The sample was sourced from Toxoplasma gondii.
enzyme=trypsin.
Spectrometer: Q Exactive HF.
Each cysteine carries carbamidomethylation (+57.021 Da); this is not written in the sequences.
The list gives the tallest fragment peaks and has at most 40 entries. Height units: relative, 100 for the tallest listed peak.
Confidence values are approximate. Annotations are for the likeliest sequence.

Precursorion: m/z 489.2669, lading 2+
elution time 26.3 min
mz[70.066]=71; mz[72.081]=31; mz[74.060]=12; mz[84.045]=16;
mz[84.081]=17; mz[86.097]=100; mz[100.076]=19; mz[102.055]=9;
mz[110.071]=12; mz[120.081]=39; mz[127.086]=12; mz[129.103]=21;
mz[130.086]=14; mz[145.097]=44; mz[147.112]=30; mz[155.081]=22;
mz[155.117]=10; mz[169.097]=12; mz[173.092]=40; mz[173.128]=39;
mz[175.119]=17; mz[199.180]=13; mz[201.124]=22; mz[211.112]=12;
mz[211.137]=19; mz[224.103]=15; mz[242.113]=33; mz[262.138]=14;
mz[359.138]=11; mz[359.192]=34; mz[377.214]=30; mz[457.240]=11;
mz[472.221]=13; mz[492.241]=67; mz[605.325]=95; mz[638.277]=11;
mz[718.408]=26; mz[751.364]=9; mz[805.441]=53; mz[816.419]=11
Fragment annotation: {"y1": 175.119, "y3": 377.214, "y4": 492.241, "y5": 605.325, "y6": 718.408, "y7": 805.441, "b2": 173.092, "b2-18": 155.081, "b3-18": 242.113, "a2": 145.097, "int SL-28": 173.128, "int SL": 201.124, "imm(T)": 74.060, "imm(L/I)": 86.097}
Best match: ATSLLDTTR, probability 99%
Error: +0.3 ppm | Backbone bonds with an ion: 6 of 8 | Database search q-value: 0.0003 | Protein: Uncharacterized protein (TGME49_268760, A0A125YMS3) | Precursor neutral mass: 976.519 Da | Order not shown by the fragments: A1-T2